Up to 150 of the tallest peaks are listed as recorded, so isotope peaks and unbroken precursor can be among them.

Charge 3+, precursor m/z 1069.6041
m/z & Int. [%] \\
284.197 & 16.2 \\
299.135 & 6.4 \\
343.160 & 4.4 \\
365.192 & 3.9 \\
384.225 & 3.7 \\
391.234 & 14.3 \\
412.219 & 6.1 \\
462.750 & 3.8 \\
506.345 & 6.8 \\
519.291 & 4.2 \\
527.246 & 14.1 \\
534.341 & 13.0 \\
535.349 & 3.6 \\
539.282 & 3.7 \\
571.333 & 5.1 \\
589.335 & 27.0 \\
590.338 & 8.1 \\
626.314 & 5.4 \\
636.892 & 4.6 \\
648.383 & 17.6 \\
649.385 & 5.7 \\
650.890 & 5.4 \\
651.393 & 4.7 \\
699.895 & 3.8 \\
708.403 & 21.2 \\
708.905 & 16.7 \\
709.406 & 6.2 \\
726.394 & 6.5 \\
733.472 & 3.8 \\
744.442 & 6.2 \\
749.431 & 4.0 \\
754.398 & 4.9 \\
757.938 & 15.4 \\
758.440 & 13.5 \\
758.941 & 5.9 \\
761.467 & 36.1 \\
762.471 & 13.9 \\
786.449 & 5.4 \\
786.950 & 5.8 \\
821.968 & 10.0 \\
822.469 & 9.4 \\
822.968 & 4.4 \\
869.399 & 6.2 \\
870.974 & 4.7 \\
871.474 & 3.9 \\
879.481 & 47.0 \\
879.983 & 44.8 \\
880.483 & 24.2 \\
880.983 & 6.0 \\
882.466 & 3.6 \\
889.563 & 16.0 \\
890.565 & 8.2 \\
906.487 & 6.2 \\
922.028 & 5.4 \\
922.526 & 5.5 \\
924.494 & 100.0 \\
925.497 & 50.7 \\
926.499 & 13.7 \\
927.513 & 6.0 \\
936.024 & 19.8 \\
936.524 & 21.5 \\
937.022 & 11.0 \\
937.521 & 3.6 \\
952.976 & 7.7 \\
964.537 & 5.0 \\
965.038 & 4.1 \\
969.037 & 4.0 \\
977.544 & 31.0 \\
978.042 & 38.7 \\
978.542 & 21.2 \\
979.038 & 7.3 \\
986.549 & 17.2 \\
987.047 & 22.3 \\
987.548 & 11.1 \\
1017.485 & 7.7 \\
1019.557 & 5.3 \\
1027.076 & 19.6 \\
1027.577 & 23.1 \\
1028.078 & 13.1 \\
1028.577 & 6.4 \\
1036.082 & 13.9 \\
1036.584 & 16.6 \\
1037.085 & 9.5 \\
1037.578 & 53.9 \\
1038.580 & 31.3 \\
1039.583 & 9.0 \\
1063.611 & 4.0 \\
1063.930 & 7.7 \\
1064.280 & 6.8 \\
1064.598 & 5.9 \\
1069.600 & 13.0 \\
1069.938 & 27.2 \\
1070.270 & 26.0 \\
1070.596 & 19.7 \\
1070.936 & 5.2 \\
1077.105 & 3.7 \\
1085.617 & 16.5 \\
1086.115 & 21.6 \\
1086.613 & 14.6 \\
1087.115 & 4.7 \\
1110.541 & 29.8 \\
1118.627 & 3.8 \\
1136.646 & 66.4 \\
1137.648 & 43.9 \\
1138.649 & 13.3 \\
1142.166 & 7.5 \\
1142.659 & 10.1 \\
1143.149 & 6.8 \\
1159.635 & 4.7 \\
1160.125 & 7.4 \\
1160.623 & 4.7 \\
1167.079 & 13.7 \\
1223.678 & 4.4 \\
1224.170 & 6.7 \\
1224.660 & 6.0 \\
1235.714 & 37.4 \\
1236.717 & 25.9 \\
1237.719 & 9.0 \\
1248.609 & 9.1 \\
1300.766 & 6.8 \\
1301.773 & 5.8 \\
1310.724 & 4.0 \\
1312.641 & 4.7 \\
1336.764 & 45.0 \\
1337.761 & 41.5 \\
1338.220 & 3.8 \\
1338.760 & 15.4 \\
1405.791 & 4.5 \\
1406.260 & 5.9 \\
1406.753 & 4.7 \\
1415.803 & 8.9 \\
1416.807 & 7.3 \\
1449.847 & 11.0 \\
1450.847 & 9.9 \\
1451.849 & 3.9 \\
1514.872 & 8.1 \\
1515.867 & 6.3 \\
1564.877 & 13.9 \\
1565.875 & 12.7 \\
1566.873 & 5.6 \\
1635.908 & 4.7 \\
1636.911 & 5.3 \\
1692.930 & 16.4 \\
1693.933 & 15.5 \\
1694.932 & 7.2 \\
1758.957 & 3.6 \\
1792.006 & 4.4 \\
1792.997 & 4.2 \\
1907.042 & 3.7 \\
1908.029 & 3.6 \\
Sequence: GLILHNIKPSNIDVGADLTVVLPTHPTPFK
Match probability: 0.99
Runners-up: none
Molecular formula: C148H240N38O41
Intensity explained: 88%
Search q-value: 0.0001
Source protein: Apolipophorin (PSYICH_LOCUS3168, A0A9P0CET2)
Position in protein: 1347-1376
Protein's organism: Psylliodes chrysocephalus
Neutral mass: 3205.790 Da
Fragment annotation:
- b3, 284.197
- internal PSN, 299.135
- internal NID, 343.160
- internal LHN, 365.192
- y3, 391.234
- internal PSNI, 412.219
- y8 2+, 462.750
- a5, 506.345
- y9 2+, 519.291
- internal PSNID, 527.246
- b5, 534.341
- y5, 589.335
- y5 13C, 590.338
- internal PSNIDV, 626.314
- b6, 648.383
- b6 13C, 649.385
- b12 2+, 650.890
- b12 2+ 13C, 651.393
- b13-NH3 2+, 699.895
- b13 2+, 708.403
- b13 2+ 13C, 708.905
- b13 2+ 13C2, 709.406
- y6, 726.394
- a7, 733.472
- b7-NH3, 744.442
- b14-NH3 2+, 749.431
- b14 2+, 757.938
- b14 2+ 13C, 758.440
- b14 2+ 13C2, 758.941
- b7, 761.467
- b7 13C, 762.471
- b15 2+, 786.449
- b15 2+ 13C, 786.950
- b16 2+, 821.968
- b16 2+ 13C, 822.469
- b16 2+ 13C2, 822.968
- b17-NH3 2+, 870.974
- b17-NH3 2+ 13C, 871.474
- b17 2+, 879.481
- b17 2+ 13C, 879.983
- b17 2+ 13C2, 880.483
- b17 2+ 13C3, 880.983
- b8, 889.563
- b8 13C, 890.565
- y8-H2O, 906.487
- y8, 924.494
- y8 13C, 925.497
- y8 13C2, 926.499
- b18 2+, 936.024
- b18 2+ 13C, 936.524
- b18 2+ 13C2, 937.022
- b18 2+ 13C3, 937.521
- b19-H2O 2+, 977.544
- b19-H2O 2+ 13C, 978.042
- b19-H2O 2+ 13C2, 978.542
- b19-H2O 2+ 13C3, 979.038
- b19 2+, 986.549
- b19 2+ 13C, 987.047
- b19 2+ 13C2, 987.548
- b20-H2O 2+, 1027.076
- b20-H2O 2+ 13C, 1027.577
- b20-H2O 2+ 13C2, 1028.078
- b20-H2O 2+ 13C3, 1028.577
- b20 2+, 1036.082
- b20 2+ 13C, 1036.584
- b20 2+ 13C2, 1037.085
- y9, 1037.578
- y9 13C, 1038.580
- y9 13C2, 1039.583
- p-NH3 3+, 1063.930
- p 3+, 1069.600
- p 3+ 13C, 1069.938
- p 3+ 13C2, 1070.270
- p 3+ 13C3, 1070.596
- b21 2+, 1085.617
- b21 2+ 13C, 1086.115
- b21 2+ 13C2, 1086.613
- b21 2+ 13C3, 1087.115
- y10-H2O, 1118.627
- y10, 1136.646
- y10 13C, 1137.648
- y10 13C2, 1138.649
- b22 2+, 1142.166
- b22 2+ 13C, 1142.659
- y23 2+, 1223.678
- y23 2+ 13C, 1224.170
- y11, 1235.714
- y11 13C, 1236.717
- y11 13C2, 1237.719
- b12, 1300.766
- b12 13C, 1301.773
- y12, 1336.764
- y12 13C, 1337.761
- y12 13C2, 1338.760
- b13, 1415.803
- b13 13C, 1416.807
- y13, 1449.847
- y13 13C, 1450.847
- y13 13C2, 1451.849
- b14, 1514.872
- b14 13C, 1515.867
- y14, 1564.877
- y14 13C, 1565.875
- y14 13C2, 1566.873
- y15, 1635.908
- y15 13C, 1636.911
- y16, 1692.930
- y16 13C, 1693.933
- y16 13C2, 1694.932
- y17, 1792.006
- y17 13C, 1792.997
- y18, 1907.042

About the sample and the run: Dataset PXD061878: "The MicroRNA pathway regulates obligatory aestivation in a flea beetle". Organism(s): Psylliodes chrysocephalus. Experimental condition: material: whole body, adult females (pool of 4). Proteins were digested with trypsin. The mass spectrometer used was Q Exactive, with HCD as the fragmentation method.